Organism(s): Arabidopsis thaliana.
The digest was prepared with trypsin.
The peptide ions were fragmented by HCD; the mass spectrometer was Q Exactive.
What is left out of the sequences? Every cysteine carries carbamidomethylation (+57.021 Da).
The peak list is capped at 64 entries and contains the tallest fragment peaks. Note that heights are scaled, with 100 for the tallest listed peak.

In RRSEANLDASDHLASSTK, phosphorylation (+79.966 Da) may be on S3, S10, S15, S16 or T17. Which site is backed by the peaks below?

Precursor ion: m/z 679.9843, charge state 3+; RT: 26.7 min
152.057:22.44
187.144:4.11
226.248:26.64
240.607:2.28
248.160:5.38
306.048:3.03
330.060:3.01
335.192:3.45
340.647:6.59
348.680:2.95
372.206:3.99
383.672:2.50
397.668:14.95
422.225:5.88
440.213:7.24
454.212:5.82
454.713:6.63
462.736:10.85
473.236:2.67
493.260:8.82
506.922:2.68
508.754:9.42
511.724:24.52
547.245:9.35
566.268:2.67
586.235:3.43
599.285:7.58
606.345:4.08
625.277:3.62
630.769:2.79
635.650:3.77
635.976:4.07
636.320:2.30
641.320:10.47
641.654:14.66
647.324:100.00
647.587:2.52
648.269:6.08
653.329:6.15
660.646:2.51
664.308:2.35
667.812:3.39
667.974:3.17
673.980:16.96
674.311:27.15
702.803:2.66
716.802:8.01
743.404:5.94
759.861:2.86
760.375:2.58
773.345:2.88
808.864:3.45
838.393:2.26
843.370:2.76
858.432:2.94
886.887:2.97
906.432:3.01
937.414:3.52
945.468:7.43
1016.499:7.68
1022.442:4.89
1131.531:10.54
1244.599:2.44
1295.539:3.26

Take b6++ at 397.668, b8++ at 511.724 and y11 at 1131.531: this evidence fits S3 and not S10. The ions b6++ at 397.668, b8++ at 511.724 and y11 at 1131.531 fit S3 and not S15. Fits S3, not S16: b6++ at 397.668, b8++ at 511.724 and y11 at 1131.531. Site: S3. Peptide: RRS(ph)EANLDASDHLASSTK.

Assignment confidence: high
Labelled peaks:
- b3++, 240.607
- y2, 248.160
- y3, 335.192
- b5++, 340.647
- b6-H3PO4++, 348.680
- y7++, 372.206
- b6++, 397.668
- y4, 422.225
- b7++, 454.212
- b7++ 13C, 454.713
- b8-H3PO4++, 462.736
- y9++, 473.236
- y5, 493.260
- y10++, 508.754
- b8++, 511.724
- b9++, 547.245
- y11++, 566.268
- b11-H3PO4++, 599.285
- y6, 606.345
- precursor-H3PO4+++, 647.324
- b11++, 648.269
- b12-H3PO4++, 667.812
- precursor-H2O+++, 673.980
- precursor-NH3+++, 674.311
- b12++, 716.802
- y7, 743.404
- b13++, 773.345
- b14++, 808.864
- b15-H2O++, 843.370
- y8, 858.432
- b16-H2O++, 886.887
- b17-H2O++, 937.414
- y9, 945.468
- y10, 1016.499
- b8, 1022.442
- y11, 1131.531
- b11, 1295.539